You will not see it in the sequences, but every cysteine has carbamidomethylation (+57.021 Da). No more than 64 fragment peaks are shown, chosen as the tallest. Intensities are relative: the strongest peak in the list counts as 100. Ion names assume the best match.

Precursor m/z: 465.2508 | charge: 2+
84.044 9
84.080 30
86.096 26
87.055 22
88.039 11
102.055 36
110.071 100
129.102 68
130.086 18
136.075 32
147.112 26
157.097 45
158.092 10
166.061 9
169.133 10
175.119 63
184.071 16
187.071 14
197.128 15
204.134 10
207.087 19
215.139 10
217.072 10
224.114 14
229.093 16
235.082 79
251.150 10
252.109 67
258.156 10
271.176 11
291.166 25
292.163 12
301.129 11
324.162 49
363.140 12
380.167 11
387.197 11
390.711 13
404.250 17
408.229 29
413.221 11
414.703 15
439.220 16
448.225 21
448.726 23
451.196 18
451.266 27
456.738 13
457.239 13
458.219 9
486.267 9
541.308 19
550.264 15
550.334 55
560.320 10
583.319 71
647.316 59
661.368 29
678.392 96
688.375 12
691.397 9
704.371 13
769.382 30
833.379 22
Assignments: y1 +R at 175.119 | y3 +YI at 451.266 | y4 +V at 550.334 | y5 +Q at 678.392 | y6++ +H at 408.229 | b2 +NH at 252.109 | b3 +Q at 380.167 | y1-NH3 at 158.092 | y2-NH3 at 271.176 | y5-NH3 at 661.368 | b2-NH3 at 235.082 | b3-NH3 at 363.140 | a1 at 87.055 | a2 at 224.114 | p-NH3++ at 456.738 | immonium Q-NH3 at 84.044 | immonium L/I at 86.096 | immonium H at 110.071 | immonium Y at 136.075 | p-NH3++ M+1 at 457.239
First choice: NHQVYIR
Confidence: 99%
Molecular formula: C41H64N14O11
Error: -0.9 ppm
Explained intensity: 44%
Bonds covered: 5 of 6

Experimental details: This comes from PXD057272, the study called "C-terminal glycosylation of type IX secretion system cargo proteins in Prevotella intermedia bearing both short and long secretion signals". The sample is from Prevotella intermedia ATCC 25611 = DSM 20706. Experimental condition: strain: ATCC 25611; medium: brain-heart infusion and tryptic soy broth with hemin, vitamin K and cysteine; time: 24 h growth. The protease used was trypsin. MS/MS acquired on Orbitrap Fusion Lumos.